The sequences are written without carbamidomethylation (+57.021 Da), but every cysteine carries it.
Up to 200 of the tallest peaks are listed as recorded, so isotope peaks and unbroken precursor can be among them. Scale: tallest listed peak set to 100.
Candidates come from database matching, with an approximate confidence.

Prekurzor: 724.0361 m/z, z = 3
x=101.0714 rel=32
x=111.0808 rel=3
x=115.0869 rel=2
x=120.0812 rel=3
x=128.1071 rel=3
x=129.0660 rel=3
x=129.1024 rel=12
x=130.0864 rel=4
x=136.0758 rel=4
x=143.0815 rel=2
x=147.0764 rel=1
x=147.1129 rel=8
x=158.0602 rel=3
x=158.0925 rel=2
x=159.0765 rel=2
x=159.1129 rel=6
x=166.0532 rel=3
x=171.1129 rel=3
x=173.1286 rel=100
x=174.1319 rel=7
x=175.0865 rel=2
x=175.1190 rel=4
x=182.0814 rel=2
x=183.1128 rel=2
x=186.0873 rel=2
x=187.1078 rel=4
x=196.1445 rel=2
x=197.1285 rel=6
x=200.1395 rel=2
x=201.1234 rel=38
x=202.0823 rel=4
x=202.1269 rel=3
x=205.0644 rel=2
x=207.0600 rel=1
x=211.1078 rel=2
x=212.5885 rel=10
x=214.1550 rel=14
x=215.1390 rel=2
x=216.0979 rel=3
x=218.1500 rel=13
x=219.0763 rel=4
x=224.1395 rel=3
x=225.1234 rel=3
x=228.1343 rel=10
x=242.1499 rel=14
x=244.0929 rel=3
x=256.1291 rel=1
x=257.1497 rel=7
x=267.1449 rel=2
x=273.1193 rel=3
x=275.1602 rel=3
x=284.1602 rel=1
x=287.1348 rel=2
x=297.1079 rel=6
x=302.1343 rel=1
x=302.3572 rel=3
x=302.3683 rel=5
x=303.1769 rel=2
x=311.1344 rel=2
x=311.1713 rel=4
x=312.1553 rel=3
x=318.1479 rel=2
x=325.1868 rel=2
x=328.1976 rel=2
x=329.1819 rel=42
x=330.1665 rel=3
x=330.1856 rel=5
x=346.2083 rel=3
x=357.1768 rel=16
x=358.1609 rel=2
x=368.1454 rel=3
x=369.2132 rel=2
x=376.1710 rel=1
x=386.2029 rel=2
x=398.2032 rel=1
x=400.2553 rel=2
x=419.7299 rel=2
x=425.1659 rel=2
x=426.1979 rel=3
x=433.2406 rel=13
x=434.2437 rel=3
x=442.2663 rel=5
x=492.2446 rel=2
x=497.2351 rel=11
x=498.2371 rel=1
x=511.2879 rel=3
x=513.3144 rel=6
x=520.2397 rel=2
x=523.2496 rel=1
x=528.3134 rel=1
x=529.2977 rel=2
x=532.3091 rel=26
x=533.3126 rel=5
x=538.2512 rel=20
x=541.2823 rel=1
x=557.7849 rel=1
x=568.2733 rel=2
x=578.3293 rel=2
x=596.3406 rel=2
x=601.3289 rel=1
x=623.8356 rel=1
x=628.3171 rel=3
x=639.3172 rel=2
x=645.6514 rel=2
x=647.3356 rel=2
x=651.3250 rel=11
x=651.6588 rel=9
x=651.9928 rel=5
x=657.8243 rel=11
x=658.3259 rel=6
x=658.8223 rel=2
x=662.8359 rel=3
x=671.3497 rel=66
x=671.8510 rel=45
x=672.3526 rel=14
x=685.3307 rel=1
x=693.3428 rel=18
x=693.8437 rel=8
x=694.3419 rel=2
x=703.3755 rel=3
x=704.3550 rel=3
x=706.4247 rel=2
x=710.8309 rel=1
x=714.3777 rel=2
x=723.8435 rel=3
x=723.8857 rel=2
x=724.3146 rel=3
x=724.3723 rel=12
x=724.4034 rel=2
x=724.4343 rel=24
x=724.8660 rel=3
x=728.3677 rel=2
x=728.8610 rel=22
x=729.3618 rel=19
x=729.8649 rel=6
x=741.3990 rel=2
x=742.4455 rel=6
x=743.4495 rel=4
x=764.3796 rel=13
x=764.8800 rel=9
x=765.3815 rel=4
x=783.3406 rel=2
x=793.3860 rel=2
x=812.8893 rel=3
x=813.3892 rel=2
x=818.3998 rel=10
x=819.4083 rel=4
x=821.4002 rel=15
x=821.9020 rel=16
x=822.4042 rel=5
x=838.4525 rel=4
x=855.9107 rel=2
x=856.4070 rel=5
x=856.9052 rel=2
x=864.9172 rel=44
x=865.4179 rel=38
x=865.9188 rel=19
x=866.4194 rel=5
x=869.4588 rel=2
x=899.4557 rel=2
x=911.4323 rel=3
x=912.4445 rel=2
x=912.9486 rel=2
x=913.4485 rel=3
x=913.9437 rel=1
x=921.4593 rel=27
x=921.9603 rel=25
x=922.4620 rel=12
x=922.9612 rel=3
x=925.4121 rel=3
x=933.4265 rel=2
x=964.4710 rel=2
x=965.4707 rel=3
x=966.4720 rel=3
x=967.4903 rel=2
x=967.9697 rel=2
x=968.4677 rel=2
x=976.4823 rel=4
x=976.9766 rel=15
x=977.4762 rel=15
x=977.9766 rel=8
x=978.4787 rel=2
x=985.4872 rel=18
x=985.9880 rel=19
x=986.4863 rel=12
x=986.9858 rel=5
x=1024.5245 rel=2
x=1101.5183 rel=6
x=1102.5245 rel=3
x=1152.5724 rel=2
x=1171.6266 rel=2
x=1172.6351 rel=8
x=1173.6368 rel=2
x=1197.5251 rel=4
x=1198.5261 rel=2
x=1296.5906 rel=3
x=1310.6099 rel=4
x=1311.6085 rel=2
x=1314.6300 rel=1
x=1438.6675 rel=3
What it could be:
1. TVQLSNAAAGRPADNGN(deam)VSQAK, probability 0.80
2. TVQLSNAAAGRPADN(deam)GNVSQAK, probability 0.20
Localization is not certain.
Precursor neutral mass: 2169.086 Da
Annotated peaks for the leading candidate: 101.0714 immonium Q; 115.0869 internal AA-CO; 129.0660 internal AG; 129.1024 y1-H2O; 130.0864 y1-NH3; 143.0815 internal AA; 147.1129 y1; 158.0925 internal NA-CO; 159.1129 internal VS-CO; 173.1286 a2; 174.1319 a2 M+1; 183.1128 b2-H2O; 186.0873 internal NA; 187.1078 internal VS; 200.1395 y2-H2O; 201.1234 b2; 202.0823 internal SN; 202.1269 b2 M+1; 214.1550 internal QL-CO; 216.0979 internal SQ; 218.1500 y2; 228.1343 internal VQ; 242.1499 internal QL; 273.1193 internal SNA; 287.1348 internal SQA; 302.1343 internal N(deam)VS; 311.1713 b3-H2O; 312.1553 b3-NH3; 328.1976 y3-H2O; 329.1819 b3; 330.1856 b3 M+1; 346.2083 y3; 386.2029 internal LSNA; 433.2406 y4; 434.2437 y4 M+1; 442.2663 b4; 511.2879 b5-H2O; 529.2977 b5; 532.3091 y5; 533.3126 y5 M+1; 647.3356 y6; 657.8243 y13 2+; 658.3259 y13 2+ M+1; 658.8223 y13 2+ M+2; 693.3428 y14 2+; 693.8437 y14 2+ M+1; 694.3419 y14 2+ M+2; 704.3550 y7; 714.3777 b7; 728.8610 y15 2+; 729.3618 y15 2+ M+1; 729.8649 y15 2+ M+2; 764.3796 y16 2+; 764.8800 y16 2+ M+1; 765.3815 y16 2+ M+2; 812.8893 y17-NH3 2+; 813.3892 y17-NH3 2+ M+1; 818.3998 y8; 819.4083 y8 M+1; 821.4002 y17 2+; 821.9020 y17 2+ M+1; 822.4042 y17 2+ M+2; 855.9107 y18-H2O 2+; 856.4070 y18-NH3 2+; 856.9052 y18-NH3 2+ M+1; 864.9172 y18 2+; 865.4179 y18 2+ M+1; 865.9188 y18 2+ M+2; 866.4194 y18 2+ M+3; 921.4593 y19 2+; 921.9603 y19 2+ M+1; 922.4620 y19 2+ M+2; 922.9612 y19 2+ M+3; 933.4265 y9; 967.9697 b20-H2O 2+; 968.4677 b20-H2O 2+ M+1; 976.4823 y20-H2O 2+; 976.9766 b20 2+; 977.4762 b20 2+ M+1; 977.9766 b20 2+ M+2; 978.4787 b20 2+ M+3; 985.4872 y20 2+; 985.9880 y20 2+ M+1; 986.4863 y20 2+ M+2; 986.9858 y20 2+ M+3; 1101.5183 y11; 1102.5245 y11 M+1; 1314.6300 y13

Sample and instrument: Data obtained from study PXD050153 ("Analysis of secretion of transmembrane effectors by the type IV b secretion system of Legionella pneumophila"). The sample originates from Legionella pneumophila. Enzyme used for proteolysis: trypsin. Note that the data were acquired on Q Exactive with HCD fragmentation.